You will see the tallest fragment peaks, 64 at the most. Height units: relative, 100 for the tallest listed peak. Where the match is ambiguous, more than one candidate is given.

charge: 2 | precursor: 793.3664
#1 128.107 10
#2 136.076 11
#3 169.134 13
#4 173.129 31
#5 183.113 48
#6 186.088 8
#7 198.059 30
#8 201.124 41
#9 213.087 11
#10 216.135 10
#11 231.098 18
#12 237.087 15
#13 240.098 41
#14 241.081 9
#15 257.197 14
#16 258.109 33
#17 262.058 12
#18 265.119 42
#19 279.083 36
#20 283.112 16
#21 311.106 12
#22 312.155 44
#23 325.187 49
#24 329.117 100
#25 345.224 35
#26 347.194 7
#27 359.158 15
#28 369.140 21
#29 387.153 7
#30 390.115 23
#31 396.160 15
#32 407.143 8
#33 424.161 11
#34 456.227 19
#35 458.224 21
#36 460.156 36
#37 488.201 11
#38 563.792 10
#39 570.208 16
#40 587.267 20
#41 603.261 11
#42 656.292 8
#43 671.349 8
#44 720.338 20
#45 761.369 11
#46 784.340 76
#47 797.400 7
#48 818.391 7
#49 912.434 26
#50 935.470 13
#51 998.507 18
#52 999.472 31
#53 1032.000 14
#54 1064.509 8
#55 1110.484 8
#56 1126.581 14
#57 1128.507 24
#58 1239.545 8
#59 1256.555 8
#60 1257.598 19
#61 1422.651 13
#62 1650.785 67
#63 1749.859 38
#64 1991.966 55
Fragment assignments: y(2) = 329.12, y(3) = 460.16, y(6) = 784.34, y(7) = 912.43, y(8) = 999.47, y(9) = 1128.51, y(10) = 1256.56, b(2) = 201.12, b(4) = 458.22, b(5) = 587.27, b(9) = 998.51, b(10) = 1126.58, b(10) 2+ = 563.79, b(11) = 1257.60, y(2)-CH4SO = 265.12, y(2)-H2O = 311.11, y(3)-CH4SO = 396.16, y(4)-H2O = 570.21, y(6)-CH4SO = 720.34, y(8)-CH4SO = 935.47, y(9)-CH4SO = 1064.51, y(9)-H2O = 1110.48, y(10)-NH3 = 1239.55, y(12)-CH4SO = 1422.65, b(2)-H2O = 183.11, b(3)-H2O = 312.16, b(6)-H2O = 656.29, a(2) = 173.13, parent-CH4SO 2+ = 761.37, int. TE-H2O = 213.09, int. SK = 216.14, int. TE = 231.10, int. EQ-H2O = 240.10, int. EQ = 258.11, int. MM(+15.99) = 279.08, int. PVQ = 325.19, int. TEQ = 359.16, int. EQE-H2O = 369.14, int. EQE = 387.15, int. QMM(+15.99) = 407.14, int. PVQM = 456.23, int. TEQE = 488.20, int. PVQMM(+15.99) = 603.26, immonium Y = 136.08
Candidates, best first:
- VTEQESKPVQMM(+15.99)Y: confident, 99%
PTMs: oxidation on M12
Formula: C67H108N16O24S2
Calculated mass: 1584.7164 Da
Precursor mass error: +1.2 ppm
Intensity explained: 72%
Backbone bonds with an ion: 9 of 12
Source protein: Ovalbumin (SERPINB14, P01012)
Taxon: Gallus gallus
Specificity: one end was not made by the enzyme
Stretches of unproven order: V1-T2, P8-V9, M12-Y13

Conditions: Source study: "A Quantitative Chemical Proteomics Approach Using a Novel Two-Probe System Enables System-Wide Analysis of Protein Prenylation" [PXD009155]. Organisms in this study: Homo sapiens and Mus musculus. Protein cleavage by trypsin. Acquired on Q Exactive.